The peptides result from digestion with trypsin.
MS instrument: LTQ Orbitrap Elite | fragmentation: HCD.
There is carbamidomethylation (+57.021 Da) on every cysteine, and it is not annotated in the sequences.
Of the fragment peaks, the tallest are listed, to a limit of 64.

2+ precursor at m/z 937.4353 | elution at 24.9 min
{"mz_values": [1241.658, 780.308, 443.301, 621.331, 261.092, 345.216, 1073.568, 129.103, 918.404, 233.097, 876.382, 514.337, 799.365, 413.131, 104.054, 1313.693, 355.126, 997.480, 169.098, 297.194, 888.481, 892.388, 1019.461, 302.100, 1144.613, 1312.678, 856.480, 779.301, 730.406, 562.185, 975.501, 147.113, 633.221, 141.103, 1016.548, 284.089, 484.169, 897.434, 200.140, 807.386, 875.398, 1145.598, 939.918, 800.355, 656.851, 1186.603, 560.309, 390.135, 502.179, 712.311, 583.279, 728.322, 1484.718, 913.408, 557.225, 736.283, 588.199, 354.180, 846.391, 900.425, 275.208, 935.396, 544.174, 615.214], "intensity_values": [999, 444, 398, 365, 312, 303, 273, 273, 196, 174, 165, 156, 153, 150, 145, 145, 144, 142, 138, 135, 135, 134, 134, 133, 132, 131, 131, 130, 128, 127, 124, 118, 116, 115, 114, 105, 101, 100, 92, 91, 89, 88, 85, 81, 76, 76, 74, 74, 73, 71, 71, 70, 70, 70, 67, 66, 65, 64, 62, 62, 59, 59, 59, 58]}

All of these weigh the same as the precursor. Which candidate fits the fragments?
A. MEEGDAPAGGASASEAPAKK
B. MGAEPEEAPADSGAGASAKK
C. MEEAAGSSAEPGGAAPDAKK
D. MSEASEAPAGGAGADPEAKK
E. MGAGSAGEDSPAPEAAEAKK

A fits best. b and y ion matches: 18 for A, 2 for B, 6 for C, 2 for D and 2 for E.

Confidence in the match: very high
What each peak is:
Imm-M: 104.054
y1-18: 129.103
int. AP-28: 141.103
y1: 147.113
int. AP: 169.098
int. AK: 200.140
a2: 233.097
b2: 261.092
y2: 275.208
int. EGD-18: 284.089
int. PAK: 297.194
int. EGD: 302.100
int. PAGGA: 354.180
b3: 390.135
y4: 443.301
y5: 514.337
b5-18: 544.174
b5: 562.185
b6-18: 615.214
y14^2+: 621.331
b6: 633.221
y15^2+: 656.851
y7: 730.406
y18^2+: 807.386
y9: 888.481
y11: 1016.548
y12: 1073.568
y13: 1144.613
y14: 1241.658
y15: 1312.678
y15 13C: 1313.693